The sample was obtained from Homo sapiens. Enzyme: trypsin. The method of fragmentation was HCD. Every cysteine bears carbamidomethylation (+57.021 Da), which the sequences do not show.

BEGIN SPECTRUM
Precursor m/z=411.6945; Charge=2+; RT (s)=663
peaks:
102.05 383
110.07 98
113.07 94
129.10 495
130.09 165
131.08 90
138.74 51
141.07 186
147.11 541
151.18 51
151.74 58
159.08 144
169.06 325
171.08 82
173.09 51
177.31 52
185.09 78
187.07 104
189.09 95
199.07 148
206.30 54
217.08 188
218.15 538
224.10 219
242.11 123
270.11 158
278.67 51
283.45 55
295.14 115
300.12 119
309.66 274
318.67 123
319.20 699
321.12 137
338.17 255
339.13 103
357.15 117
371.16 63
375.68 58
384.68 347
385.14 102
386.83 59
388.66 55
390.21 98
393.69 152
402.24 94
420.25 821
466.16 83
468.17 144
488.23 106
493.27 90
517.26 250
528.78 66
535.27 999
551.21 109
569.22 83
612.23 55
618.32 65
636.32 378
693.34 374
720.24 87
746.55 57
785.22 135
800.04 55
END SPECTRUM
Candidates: {"EGTDTTAK": "99%"}
Formula: C32H55N9O16
Error: -2.7 ppm
Bonds covered: 7 of 7
Protein's organism: Homo sapiens
Measured neutral mass: 821.374 Da
Order taken from the database: none
Ion assignments: 102.05 [a1+], 129.10 [y1-H2O+], 130.09 [y1-NH3+], 147.11 [y1+], 159.08 [a2+], 169.06 [b2-H2O+], 173.09 [int(TA)], 187.07 [b2+], 189.09 [int(TD-CO)], 199.07 [int(TD-H2O)], 217.08 [int(TD)], 218.15 [y2+], 270.11 [b3-H2O+], 309.66 [y6-H2O++], 318.67 [y6++], 319.20 [y3+], 338.17 [y7-H2O++], 385.14 [b4-H2O+], 402.24 [y4-H2O+], 420.25 [y4+], 517.26 [y5-H2O+], 535.27 [y5+], 618.32 [y6-H2O+], 636.32 [y6+], 693.34 [y7+]